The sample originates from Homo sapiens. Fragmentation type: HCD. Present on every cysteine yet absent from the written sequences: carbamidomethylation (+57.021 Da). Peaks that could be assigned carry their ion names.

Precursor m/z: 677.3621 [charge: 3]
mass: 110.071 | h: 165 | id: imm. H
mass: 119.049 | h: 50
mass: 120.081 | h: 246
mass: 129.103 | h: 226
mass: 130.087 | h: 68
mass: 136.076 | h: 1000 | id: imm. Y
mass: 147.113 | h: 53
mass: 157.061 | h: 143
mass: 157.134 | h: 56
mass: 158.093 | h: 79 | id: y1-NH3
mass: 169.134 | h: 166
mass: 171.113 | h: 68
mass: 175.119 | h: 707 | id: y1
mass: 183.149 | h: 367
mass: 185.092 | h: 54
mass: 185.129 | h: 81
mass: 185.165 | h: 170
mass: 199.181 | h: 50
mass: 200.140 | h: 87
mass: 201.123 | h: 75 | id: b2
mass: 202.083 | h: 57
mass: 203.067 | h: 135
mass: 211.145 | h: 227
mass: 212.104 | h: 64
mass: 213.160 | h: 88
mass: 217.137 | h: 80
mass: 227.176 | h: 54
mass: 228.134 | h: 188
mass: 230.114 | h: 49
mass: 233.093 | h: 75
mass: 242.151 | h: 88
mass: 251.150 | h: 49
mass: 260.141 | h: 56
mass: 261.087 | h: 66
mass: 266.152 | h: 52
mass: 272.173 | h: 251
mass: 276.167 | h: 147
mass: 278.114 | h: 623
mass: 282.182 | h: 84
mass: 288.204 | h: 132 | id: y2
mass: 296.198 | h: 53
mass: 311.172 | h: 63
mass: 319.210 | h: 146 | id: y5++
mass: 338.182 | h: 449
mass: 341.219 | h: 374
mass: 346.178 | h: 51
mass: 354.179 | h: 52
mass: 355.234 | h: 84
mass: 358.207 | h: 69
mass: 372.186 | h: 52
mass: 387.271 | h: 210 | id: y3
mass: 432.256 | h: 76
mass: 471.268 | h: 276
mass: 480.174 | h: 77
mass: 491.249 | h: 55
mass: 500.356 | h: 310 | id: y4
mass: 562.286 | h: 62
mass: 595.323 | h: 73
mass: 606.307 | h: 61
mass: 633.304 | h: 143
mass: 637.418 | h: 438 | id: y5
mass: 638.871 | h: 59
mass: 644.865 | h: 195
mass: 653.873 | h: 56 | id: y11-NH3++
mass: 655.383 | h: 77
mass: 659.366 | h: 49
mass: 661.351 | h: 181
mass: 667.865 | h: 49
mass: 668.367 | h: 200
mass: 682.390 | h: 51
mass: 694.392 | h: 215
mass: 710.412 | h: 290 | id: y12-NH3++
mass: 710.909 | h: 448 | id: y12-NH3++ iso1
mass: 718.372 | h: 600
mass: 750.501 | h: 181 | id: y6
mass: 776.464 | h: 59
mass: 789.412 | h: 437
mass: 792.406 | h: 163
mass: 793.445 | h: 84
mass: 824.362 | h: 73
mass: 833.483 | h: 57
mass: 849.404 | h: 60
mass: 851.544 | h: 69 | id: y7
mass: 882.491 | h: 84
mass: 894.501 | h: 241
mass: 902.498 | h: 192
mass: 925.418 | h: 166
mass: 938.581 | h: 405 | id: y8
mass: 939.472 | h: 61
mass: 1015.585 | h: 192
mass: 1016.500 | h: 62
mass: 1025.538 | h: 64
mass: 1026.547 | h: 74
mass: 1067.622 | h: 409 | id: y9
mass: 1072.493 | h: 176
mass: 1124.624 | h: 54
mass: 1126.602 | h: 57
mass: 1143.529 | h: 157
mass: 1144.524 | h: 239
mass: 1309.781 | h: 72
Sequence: LSDYN[+0.9840]IQKESTLHLVLR
Estimated probability: 50%
Other possibilities: LSDYNIQ[+0.9840]KESTLHLVLR (prob. 30%); LSDYNIQKESTLHLVLR at M+1 (prob. 10%)
Measured neutral mass: 2029.064 Da